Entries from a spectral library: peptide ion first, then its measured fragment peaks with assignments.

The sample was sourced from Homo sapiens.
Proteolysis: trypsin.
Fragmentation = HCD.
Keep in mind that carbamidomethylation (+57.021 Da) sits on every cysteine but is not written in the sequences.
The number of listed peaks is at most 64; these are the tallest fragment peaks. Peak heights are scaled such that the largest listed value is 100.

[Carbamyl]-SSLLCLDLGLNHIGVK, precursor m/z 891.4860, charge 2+
101.072 : 14
104.053 : 8
110.072 : 15 immonium H
120.081 : 41
129.103 : 33 y1-H2O+
130.086 : 18 y1-NH3+
133.043 : 9 immonium C(cam)
136.076 : 25
143.118 : 12 int(LG-CO)
147.113 : 41 y1+
157.097 : 10 int(GV)
159.092 : 9
169.097 : 11
169.134 : 11
171.113 : 12 int(LG)
173.129 : 10 int(SL-CO)
175.119 : 16
183.150 : 11
185.165 : 10
197.129 : 11
199.181 : 9
200.067 : 19 b2-H2O+
201.124 : 16 int(SL)
211.144 : 11
213.087 : 9
215.139 : 13
217.136 : 11
218.078 : 11 b2+
228.134 : 12 int(LN)
244.093 : 12
246.127 : 9 int(LC-CO)
254.150 : 9
272.164 : 9
274.123 : 14 int(LC)
285.156 : 20 int(GLN)
303.168 : 21 a3+
303.205 : 26 y3+
313.151 : 57 b3-H2O+
331.162 : 100 b3+
359.196 : 12
389.147 : 16
394.210 : 10
416.289 : 11 y4+
444.247 : 52 b4+
502.229 : 11
513.268 : 16
553.350 : 12 y5+
604.274 : 10 b5+
615.326 : 9
667.393 : 16 y6+
669.865 : 11 y12++
726.409 : 9 y13++
837.498 : 47 y8+
847.469 : 24
849.517 : 14
869.978 : 9
875.491 : 13
950.587 : 27 y9+
1065.608 : 42 y10+
1168.651 : 15
1178.695 : 25 y11+
1256.570 : 8
1338.722 : 42 y12+
1451.809 : 12 y13+
Confidence: confident, 99%

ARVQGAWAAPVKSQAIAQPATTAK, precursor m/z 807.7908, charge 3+
129.103 : 34 y1-H2O+
130.088 : 4 y1-NH3+
147.114 : 8 y1+
159.093 : 5 immonium W
169.135 : 9 int(PV-CO)
197.130 : 6 int(PV)
216.099 : 4 int(SQ)
218.152 : 7 y2+
270.145 : 4 int(PAT)
287.137 : 9 int(SQA)
319.200 : 14 y3+
325.225 : 11 int(PVK)
353.186 : 4
420.247 : 9 y4+
420.729 : 10 b8++
456.250 : 7 b9++
540.316 : 4 int(PVKSQ)
583.334 : 10 b6+
588.338 : 55 y6+
611.355 : 10 int(PVKSQA)
652.869 : 6 b13-H2O++
657.874 : 12 y13++
661.875 : 12 b13++
698.391 : 5 y7-H2O+
699.374 : 9 y7-NH3+
716.400 : 9 y7+
724.442 : 9
725.433 : 4
725.903 : 10 b14++
747.422 : 5 y15-NH3++
747.933 : 5
755.943 : 9 y15++
756.442 : 14 y15++ isotope
761.421 : 8 b15++
761.920 : 9 b15++ isotope
769.421 : 15 b7+
786.911 : 12
787.434 : 34 y8+
795.474 : 7
796.121 : 4
802.121 : 17 parent-NH3+++
804.470 : 5
812.457 : 8 a8+
817.963 : 7 b16++
840.454 : 34 b8+
854.490 : 6
883.494 : 26 y9-NH3+
900.523 : 22 y9+
909.004 : 6 b18-NH3++
911.491 : 100 b9+
917.517 : 15 b18++
923.538 : 5
971.560 : 25 y10+
1079.620 : 17 a11+
1082.603 : 6 y11-NH3+
1083.589 : 4
1099.616 : 11 y11+
1100.605 : 7
1107.612 : 38 b11+
1124.636 : 9
1186.648 : 35 y12+
1235.700 : 8 b12+
1314.747 : 7 y13+
1511.865 : 5
Confidence: confident, 99%

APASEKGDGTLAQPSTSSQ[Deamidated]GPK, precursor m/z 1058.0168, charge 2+
129.103 : 6 y1-H2O+
141.103 : 5 a2+
169.098 : 6 b2+
240.135 : 7 b3+
244.166 : 8 y2+
301.188 : 26 y3+
309.156 : 4 b4-H2O+
327.165 : 5 b4+
345.178 : 3 int(SEK)
367.164 : 3
385.172 : 4 int(PASE)
430.230 : 6 y4+
438.200 : 8 b5-H2O+
456.210 : 15 b5+
513.268 : 4 int(PASEK)
517.269 : 7 y5+
584.306 : 21 b6+
604.296 : 9 y6+
641.330 : 7 b7+
705.345 : 5 y7+
756.355 : 27 b8+
771.401 : 4
781.810 : 3
784.851 : 4
792.373 : 4 y8+
803.817 : 3
813.374 : 5 b9+
830.414 : 11 y17++
871.419 : 6 y9-H2O+
888.447 : 9
889.430 : 100 y9+
895.440 : 4
896.415 : 3 b10-H2O+
914.424 : 8 b10+
938.454 : 14 y19++
973.980 : 7 y20++
974.465 : 5
999.502 : 5
1000.466 : 13 y10-NH3+
1009.502 : 4 b11-H2O+
1013.991 : 3 y21-NH3++
1017.494 : 16 y10+
1022.499 : 8 y21++
1027.508 : 15 b11+
1036.502 : 4
1040.006 : 4
1040.507 : 9
1049.015 : 36 parent-H2O++
1088.529 : 25 y11+
1098.544 : 16 b12+
1155.568 : 3
1201.611 : 12 y12+
1203.626 : 2
1208.588 : 7 b13-H2O+
1226.607 : 44 b13+
1302.657 : 4 y13+
1359.686 : 24 y14+
1474.701 : 4 y15+
1475.718 : 5
1513.714 : 3 y16-H2O+
1530.734 : 4
1531.732 : 34 y16+
1659.822 : 5 y17+
1814.839 : 6 b19+
Confidence: confident, 99%

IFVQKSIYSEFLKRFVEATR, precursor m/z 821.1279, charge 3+
120.081 : 57 immonium F
129.103 : 21
136.076 : 7 immonium Y
141.102 : 3
157.134 : 14
167.081 : 3
169.098 : 6
173.129 : 6
175.119 : 17 y1+
185.129 : 9
195.077 : 6
211.108 : 3
212.103 : 7
219.150 : 9 int(FV-CO)
224.104 : 5
228.134 : 16 int(VQ)
233.165 : 53 a2+
239.150 : 15
240.134 : 16
247.145 : 2 int(FV)
261.160 : 55 b2+
266.113 : 6
267.149 : 8
283.140 : 8
314.134 : 5
347.204 : 19 y3+
360.228 : 7 b3+
375.202 : 5 int(FVQ)
377.255 : 2
433.477 : 4
543.326 : 14
555.294 : 3
633.871 : 18 y10++
656.405 : 5
659.034 : 5
695.380 : 9
695.714 : 14
706.898 : 3
707.400 : 5
722.383 : 8 y6+
722.741 : 2
734.405 : 11 y18+++
741.906 : 12 y12++
742.406 : 15 y12++ isotope
783.433 : 8 b13-H2O++
815.449 : 10 parent-NH3+++
823.439 : 33 y13++
879.982 : 21 y14++
880.484 : 27 y14++ isotope
914.493 : 8 y15-H2O++
914.985 : 15 y15-NH3++
923.498 : 100 y15++
958.026 : 2
978.534 : 6 y16-H2O++
979.040 : 10 y16-NH3++
987.546 : 64 y16++
1034.060 : 2
1042.573 : 7 y17-H2O++
1043.068 : 21 y17-NH3++
1051.574 : 37 y17++
1084.600 : 3 b18-H2O++
1092.596 : 6 y18-NH3++
1101.107 : 30 y18++
1175.142 : 6
Confidence: confident, 99%

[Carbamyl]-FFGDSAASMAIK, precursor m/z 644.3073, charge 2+
101.060 : 10
102.055 : 6
120.081 : 100 immonium F
129.102 : 3 y1-H2O+
137.116 : 6
147.113 : 11 y1+
155.126 : 6
159.091 : 12
163.086 : 59 a1+
169.060 : 3
169.133 : 7
173.128 : 3
184.071 : 7
185.128 : 5 int(AI)
191.081 : 42 b1+
197.128 : 10
214.154 : 5
244.092 : 10
250.049 : 13
256.165 : 6
260.196 : 5 y2+
267.148 : 20
269.160 : 6
270.153 : 8
280.092 : 6
295.143 : 7
298.102 : 6
310.212 : 9
320.123 : 9 int(FGD)
327.238 : 24
331.233 : 6 y3+
338.149 : 8 b2+
361.080 : 7
379.091 : 18
383.236 : 7
411.186 : 3
414.211 : 3
462.272 : 3 y4+
474.306 : 3
480.317 : 3
514.301 : 3
537.312 : 15
549.267 : 3 y11++
549.305 : 9 y5+
569.316 : 7
594.809 : 3
599.390 : 5
620.344 : 13 y6+
627.383 : 9
683.359 : 21
691.380 : 11 y7+
778.411 : 17 y8+
795.440 : 3
796.443 : 43
801.952 : 6
815.392 : 5
893.436 : 13 y9+
909.527 : 18
932.453 : 5 y10-H2O+
950.459 : 49 y10+
952.454 : 6
1038.568 : 3
1097.526 : 25 y11+
1284.607 : 3
Confidence: confident, 99%

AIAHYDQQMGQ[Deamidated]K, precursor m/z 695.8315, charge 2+
110.072 : 72 immonium H
129.103 : 40 y1-H2O+
130.087 : 26 y1-NH3+
130.095 : 3
136.079 : 2 immonium Y
136.088 : 29
136.094 : 2
147.113 : 23 y1+
157.134 : 51 a2+
164.083 : 20
166.062 : 8
181.110 : 30 int(AH-CO)
185.130 : 34 b2+
187.072 : 4 int(GQ[Deamidated])
192.077 : 25
209.105 : 70 int(AH)
221.238 : 4
231.429 : 4
240.136 : 6
249.171 : 9
258.147 : 18 y2-H2O+
273.136 : 8 int(HY-CO)
277.167 : 5
301.132 : 18 int(HY)
332.194 : 6
333.179 : 28 y3+
354.155 : 5
365.232 : 30 a4+
372.165 : 10
383.535 : 4
393.226 : 10 b4+
398.149 : 9
409.100 : 4
416.160 : 5 int(HYD)
456.561 : 4
463.236 : 16
464.223 : 27 y4+
477.942 : 5
487.196 : 6 int(AHYD)
528.298 : 6 a5+
556.293 : 7 b5+
568.748 : 6
575.253 : 5 y5-NH3+
671.317 : 8 b6+
672.280 : 8
686.304 : 6
702.332 : 20
703.317 : 23 y6-NH3+
719.360 : 6
720.345 : 17 y6+
743.304 : 6
834.380 : 20
835.369 : 42 y7+
857.320 : 5
927.434 : 15 b8+
981.411 : 7 y8-NH3+
989.391 : 6
997.445 : 23
998.434 : 100 y8+
1031.667 : 5
Confidence: confident, 98%